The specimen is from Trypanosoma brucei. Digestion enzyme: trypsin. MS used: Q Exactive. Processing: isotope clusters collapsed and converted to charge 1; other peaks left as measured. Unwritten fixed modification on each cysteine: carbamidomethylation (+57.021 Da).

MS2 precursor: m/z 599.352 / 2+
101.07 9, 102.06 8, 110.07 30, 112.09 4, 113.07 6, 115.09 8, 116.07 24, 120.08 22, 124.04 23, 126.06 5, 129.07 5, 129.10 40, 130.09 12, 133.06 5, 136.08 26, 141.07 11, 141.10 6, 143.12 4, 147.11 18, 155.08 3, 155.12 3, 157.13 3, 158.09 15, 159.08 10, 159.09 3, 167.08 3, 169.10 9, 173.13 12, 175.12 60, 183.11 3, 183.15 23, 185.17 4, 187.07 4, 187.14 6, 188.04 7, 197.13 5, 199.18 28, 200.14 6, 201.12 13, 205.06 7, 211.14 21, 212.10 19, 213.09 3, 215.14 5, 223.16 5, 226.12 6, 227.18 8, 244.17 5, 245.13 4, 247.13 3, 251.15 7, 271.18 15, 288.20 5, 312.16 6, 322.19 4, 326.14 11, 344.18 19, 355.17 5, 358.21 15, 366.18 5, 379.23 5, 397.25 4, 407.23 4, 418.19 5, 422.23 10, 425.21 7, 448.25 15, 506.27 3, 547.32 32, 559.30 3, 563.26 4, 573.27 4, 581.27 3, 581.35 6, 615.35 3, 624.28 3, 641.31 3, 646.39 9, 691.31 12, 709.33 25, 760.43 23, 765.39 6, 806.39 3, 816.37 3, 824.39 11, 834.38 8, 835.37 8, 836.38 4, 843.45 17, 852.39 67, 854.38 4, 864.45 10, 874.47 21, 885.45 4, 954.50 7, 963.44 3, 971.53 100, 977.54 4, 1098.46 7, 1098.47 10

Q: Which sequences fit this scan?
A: ILPNNVVSVSR (99%)

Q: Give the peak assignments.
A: y1 175.12 | y4 448.25 | y5 547.32 | y6 646.39 | y7 760.43 | y8 874.47 | y9 971.53 | b2 227.18 | y1-NH3 158.09 | y9-NH3 954.50 | a2 199.18 | imm R-NH3 112.09

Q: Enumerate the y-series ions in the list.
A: y1, y4, y5, y6, y7, y8 and y9.